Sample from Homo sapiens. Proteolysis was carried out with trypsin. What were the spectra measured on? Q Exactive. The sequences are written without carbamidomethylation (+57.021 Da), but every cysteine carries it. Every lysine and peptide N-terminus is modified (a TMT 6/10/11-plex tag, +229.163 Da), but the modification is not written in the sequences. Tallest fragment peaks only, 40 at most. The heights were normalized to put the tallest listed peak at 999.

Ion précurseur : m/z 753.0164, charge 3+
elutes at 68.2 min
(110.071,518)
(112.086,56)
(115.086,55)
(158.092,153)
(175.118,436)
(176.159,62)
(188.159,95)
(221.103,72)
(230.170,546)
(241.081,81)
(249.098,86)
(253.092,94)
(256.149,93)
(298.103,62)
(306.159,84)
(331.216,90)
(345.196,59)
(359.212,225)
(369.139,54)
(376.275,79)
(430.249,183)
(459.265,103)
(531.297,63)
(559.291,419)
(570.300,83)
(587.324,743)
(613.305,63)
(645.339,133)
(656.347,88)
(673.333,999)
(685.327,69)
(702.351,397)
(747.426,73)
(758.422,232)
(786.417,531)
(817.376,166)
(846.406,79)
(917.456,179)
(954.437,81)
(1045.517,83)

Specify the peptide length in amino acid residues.
17 residues long.

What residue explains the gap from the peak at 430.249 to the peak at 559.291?
The interval measures 129.042 and matches glutamate (E), residue mass 129.043.

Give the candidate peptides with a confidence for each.
* EAENLMQEEHDN[Deamidated]QANVR (99%)

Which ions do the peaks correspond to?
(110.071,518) immonium H
(112.086,56) immonium R-NH3
(115.086,55) unknown
(158.092,153) y1-NH3
(175.118,436) y1
(176.159,62) unknown
(188.159,95) unknown
(221.103,72) unknown
(230.170,546) cleaved tag
(241.081,81) unknown
(249.098,86) unknown
(253.092,94) internal HD
(256.149,93) unknown
(298.103,62) unknown
(306.159,84) unknown
(331.216,90) a1
(345.196,59) unknown
(359.212,225) b1
(369.139,54) unknown
(376.275,79) unknown
(430.249,183) b2
(459.265,103) y4
(531.297,63) a3
(559.291,419) b3
(570.300,83) y5-NH3
(587.324,743) y5
(613.305,63) unknown
(645.339,133) a4
(656.347,88) unknown
(673.333,999) b4
(685.327,69) y6-NH3
(702.351,397) y6
(747.426,73) unknown
(758.422,232) a5
(786.417,531) b5
(817.376,166) y7
(846.406,79) unknown
(917.456,179) b6
(954.437,81) y8
(1045.517,83) b7

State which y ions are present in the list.
y1, y4, y5, y6, y7 and y8.